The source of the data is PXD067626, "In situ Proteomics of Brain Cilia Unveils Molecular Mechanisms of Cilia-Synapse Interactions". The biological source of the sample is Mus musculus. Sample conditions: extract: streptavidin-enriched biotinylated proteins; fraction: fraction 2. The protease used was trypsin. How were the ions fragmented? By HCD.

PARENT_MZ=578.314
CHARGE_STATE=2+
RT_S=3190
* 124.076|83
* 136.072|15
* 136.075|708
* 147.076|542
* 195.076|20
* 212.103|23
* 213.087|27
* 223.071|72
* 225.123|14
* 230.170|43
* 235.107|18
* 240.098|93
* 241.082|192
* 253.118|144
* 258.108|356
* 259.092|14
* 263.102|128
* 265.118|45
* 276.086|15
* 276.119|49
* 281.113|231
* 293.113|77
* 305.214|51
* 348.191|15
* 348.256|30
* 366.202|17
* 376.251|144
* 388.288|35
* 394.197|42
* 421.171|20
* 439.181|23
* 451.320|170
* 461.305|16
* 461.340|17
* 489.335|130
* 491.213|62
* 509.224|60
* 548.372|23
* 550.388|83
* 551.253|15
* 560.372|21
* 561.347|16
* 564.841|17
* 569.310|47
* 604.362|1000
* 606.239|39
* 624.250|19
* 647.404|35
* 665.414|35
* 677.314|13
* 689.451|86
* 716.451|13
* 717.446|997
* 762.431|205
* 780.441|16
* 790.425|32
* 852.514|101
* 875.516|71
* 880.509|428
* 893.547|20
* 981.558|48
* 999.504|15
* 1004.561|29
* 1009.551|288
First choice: [TMTpro]-AIDIYEQ
Estimated confidence: 98%
Molecular formula: C46[13C]7H83N9[15N]2O17
Explained intensity: 70%
Backbone bonds with an ion: 6 of 6
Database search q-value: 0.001
From protein: Alpha-soluble NSF attachment protein (Napa, Q9DB05)
Protein positions: 181-187
Cleavage: one end was not made by the enzyme
Peak identities: y1 147.076, y2 276.119, y3 439.181, b1 376.251, b2 489.335, b3 604.362, b4 717.446, b5 880.509, b6 1009.551, y2-18 258.108, y2-17 259.092, y3-18 421.171, a1 348.256, a2 461.340, a4 689.451, a5 852.514, a6 981.558, p-18(2+) 569.310, int YE-28 265.118, int YE 293.113, Imm-Y 136.075, tag ion 305.214